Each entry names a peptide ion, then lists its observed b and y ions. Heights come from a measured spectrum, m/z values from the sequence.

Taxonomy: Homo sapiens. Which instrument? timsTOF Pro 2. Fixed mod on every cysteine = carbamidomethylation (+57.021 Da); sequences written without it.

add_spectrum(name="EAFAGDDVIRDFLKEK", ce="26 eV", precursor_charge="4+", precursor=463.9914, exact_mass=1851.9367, mz=[468.269, 524.811, 574.345, 631.859, 689.372, 717.883, 753.402, 918.420, 1048.615, 1074.521], rel=[59.7, 59.7, 54.5, 83.5, 60.8, 100.0, 50.6, 56.2, 31.2, 27.3], ion=["y7^2", "y8^2", "y9^2", "y10^2", "y11^2", "y12^2", "y13^2", "b9", "y8", "b10"])

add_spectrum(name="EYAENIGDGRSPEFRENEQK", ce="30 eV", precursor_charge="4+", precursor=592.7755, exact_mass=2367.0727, mz=[275.171, 632.302, 710.352, 738.863, 796.377, 824.887, 892.368, 938.451, 1002.972, 1047.462], rel=[98.3, 91.7, 82.5, 78.3, 86.7, 100.0, 36.7, 78.3, 83.3, 75.8], ion=["y2", "y10^2", "y11^2", "y12^2", "y13^2", "y14^2", "b8", "y16^2", "y17^2", "b18^2"])

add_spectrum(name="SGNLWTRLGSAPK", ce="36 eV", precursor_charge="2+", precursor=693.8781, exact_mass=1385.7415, mz=[244.166, 259.104, 372.188, 459.256, 728.441, 815.416, 829.489, 928.500, 985.521, 1015.568, 1072.553, 1143.591], rel=[100.0, 70.9, 79.8, 47.0, 38.1, 45.5, 42.5, 61.2, 67.2, 58.2, 26.1, 82.8], ion=["y2", "b3", "b4", "y5", "y7", "b7", "y8", "b8", "b9", "y9", "b10", "b11"])

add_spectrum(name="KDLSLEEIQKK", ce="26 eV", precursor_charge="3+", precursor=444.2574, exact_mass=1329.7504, mz=[244.129, 258.679, 275.208, 323.200, 357.213, 387.721, 403.266, 444.245, 444.263, 487.779, 516.350, 544.322, 557.329, 592.830, 601.835, 645.393, 686.372, 774.436, 815.415, 887.520, 928.499, 974.552, 1056.557], rel=[22.5, 25.2, 48.4, 36.5, 35.0, 33.7, 33.3, 56.9, 24.5, 49.9, 83.6, 20.3, 100.0, 20.8, 48.8, 97.2, 33.9, 75.7, 41.1, 15.6, 8.3, 35.9, 7.2], ion=["b2", "y4^2", "y2", "y5^2", "b3", "y6^2", "y3", "b4", "y7^2", "y8^2", "y4", "y9^2", "b5", "b10^2", "y10^2", "y5", "b6", "y6", "b7", "y7", "b8", "y8", "b9"])

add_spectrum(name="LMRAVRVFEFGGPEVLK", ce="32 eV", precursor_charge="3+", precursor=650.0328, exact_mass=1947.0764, mz=[260.197, 359.265, 364.223, 551.813, 561.795, 571.338, 642.382, 682.369, 699.404, 727.440, 730.895, 795.417, 844.951, 846.472, 901.493, 975.515], rel=[36.3, 36.3, 33.2, 39.1, 8.4, 22.0, 39.7, 29.2, 30.1, 15.2, 27.6, 100.0, 36.0, 7.5, 35.7, 17.7], ion=["y2", "y3", "b6^2", "b9^2", "y10^2", "b5", "y6", "b12^2", "y7", "b6", "b13^2", "b14^2", "b15^2", "y8", "b16^2", "y9"])

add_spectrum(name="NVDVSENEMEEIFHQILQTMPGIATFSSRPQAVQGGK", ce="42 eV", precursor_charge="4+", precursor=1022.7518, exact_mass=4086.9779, mz=[329.146, 428.214, 515.246, 644.289, 717.378, 850.958, 887.374, 916.478, 957.931, 967.002, 1031.031, 1078.502, 1276.500, 1328.125], rel=[90.0, 100.0, 27.6, 65.2, 62.5, 70.2, 43.7, 92.3, 58.0, 61.9, 55.2, 39.8, 25.4, 43.1], ion=["b3", "b4", "b5", "b6", "y14^2", "y17^2", "b8", "y18^2", "b16^2", "y19^2", "y20^2", "b18^2", "b11", "b23^2"])

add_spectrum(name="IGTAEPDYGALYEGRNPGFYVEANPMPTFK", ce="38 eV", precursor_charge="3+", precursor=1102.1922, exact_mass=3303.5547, mz=[472.240, 492.282, 684.320, 854.402, 905.455, 1004.974, 1027.494, 1034.498, 1236.079, 1293.101, 1311.128, 1417.168, 1481.689], rel=[84.6, 69.1, 100.0, 55.1, 15.4, 62.5, 86.8, 55.9, 55.9, 74.3, 53.7, 62.5, 43.4], ion=["b5", "y4", "b7", "b16^2", "y8", "b19^2", "y18^2", "y9", "b23^2", "b24^2", "y23^2", "y25^2", "y26^2"])

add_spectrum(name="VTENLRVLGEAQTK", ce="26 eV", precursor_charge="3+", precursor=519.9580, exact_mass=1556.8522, mz=[248.160, 357.201, 376.219, 406.735, 444.209, 447.256, 463.277, 501.291, 556.309, 557.833, 576.299, 614.854, 633.320, 679.375, 706.381, 713.394, 729.899, 746.404, 812.462, 845.473, 925.547, 982.568], rel=[23.3, 29.9, 25.6, 42.5, 4.8, 24.2, 7.3, 26.2, 19.2, 30.6, 17.3, 27.6, 32.9, 65.3, 11.2, 19.2, 100.0, 23.1, 37.9, 13.2, 14.4, 18.7], ion=["y2", "b6^2", "y3", "b7^2", "b4", "y4", "b8^2", "y9^2", "b10^2", "y10^2", "y5", "y11^2", "y6", "y12^2", "b13^2", "b6", "y13^2", "y7", "b7", "y8", "b8", "b9"])

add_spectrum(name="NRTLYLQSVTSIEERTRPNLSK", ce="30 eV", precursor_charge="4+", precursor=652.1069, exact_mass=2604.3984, mz=[381.219, 445.248, 485.283, 486.291, 488.764, 632.338, 648.346, 671.875, 715.392, 761.430, 765.915, 815.450, 815.473, 858.966, 889.489, 922.995, 976.521, 979.537, 1075.589, 1246.185], rel=[51.9, 39.2, 35.0, 25.5, 47.1, 27.4, 32.5, 49.0, 41.1, 25.5, 41.7, 36.6, 31.5, 100.0, 19.1, 47.8, 33.1, 25.5, 21.7, 2.9], ion=["b6^2", "b7^2", "b4", "y8^2", "b8^2", "b11^2", "b5", "y11^2", "y12^2", "b6", "y13^2", "y14^2", "y7", "y15^2", "b7", "y16^2", "b8", "y17^2", "b9", "y21^2"])

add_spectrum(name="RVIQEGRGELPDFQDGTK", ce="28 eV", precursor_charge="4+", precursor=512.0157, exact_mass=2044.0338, mz=[305.182, 369.261, 420.209, 420.246, 448.757, 454.211, 513.278, 548.267, 569.820, 626.362, 675.860, 683.383, 695.336, 749.394, 810.363, 839.485, 907.416], rel=[39.6, 32.9, 19.2, 24.3, 22.4, 22.4, 65.2, 46.4, 100.0, 14.4, 68.3, 4.6, 27.1, 21.6, 39.6, 16.4, 4.6], ion=["y3", "b3", "y4", "b7^2", "b8^2", "y8^2", "b9^2", "y5", "b10^2", "b5", "b12^2", "b6", "y6", "b13^2", "y7", "b7", "y8"])

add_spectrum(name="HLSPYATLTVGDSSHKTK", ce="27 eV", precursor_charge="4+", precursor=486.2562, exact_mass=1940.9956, mz=[251.150, 376.255, 385.695, 430.217, 435.235, 479.751, 530.275, 586.817, 598.298, 600.346, 628.320, 637.341, 669.336, 687.378, 770.383, 859.427, 1059.543], rel=[85.0, 63.3, 90.5, 100.0, 68.0, 78.9, 79.6, 58.5, 68.0, 37.4, 61.2, 99.3, 50.3, 91.8, 40.1, 61.9, 51.7], ion=["b2", "y3", "b7^2", "y8^2", "b4", "y9^2", "y10^2", "y11^2", "b5", "y5", "b12^2", "y12^2", "b6", "y6", "b7", "y8", "y10"])

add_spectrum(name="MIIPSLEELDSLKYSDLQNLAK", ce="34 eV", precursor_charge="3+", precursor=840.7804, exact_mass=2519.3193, mz=[245.132, 331.234, 358.216, 542.301, 573.336, 686.420, 690.380, 888.479, 933.478, 1033.536, 1038.532, 1051.542, 1082.063, 1138.605, 1141.581, 1187.614, 1195.147], rel=[25.7, 18.0, 26.5, 23.5, 22.8, 22.2, 26.7, 17.7, 27.5, 38.9, 12.7, 36.3, 100.0, 58.4, 16.1, 21.2, 31.7], ion=["b2", "y3", "b3", "b5", "y5", "y6", "y12^2", "y8", "y16^2", "y18^2", "b18^2", "y9", "y19^2", "y20^2", "b10", "b21^2", "y21^2"])

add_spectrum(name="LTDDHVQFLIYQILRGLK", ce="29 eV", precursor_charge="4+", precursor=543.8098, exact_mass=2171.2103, mz=[495.808, 582.252, 586.404, 608.892, 682.427, 699.488, 746.456, 827.546, 922.033, 956.447, 957.018, 990.609, 1069.531, 1103.693], rel=[100.0, 63.2, 33.8, 59.6, 69.9, 59.6, 51.5, 7.4, 81.6, 30.2, 43.4, 72.1, 39.0, 17.7], ion=["y8^2", "b5", "y5", "y10^2", "y11^2", "y6", "y12^2", "y7", "y15^2", "b8", "b16^2", "y8", "b9", "y9"])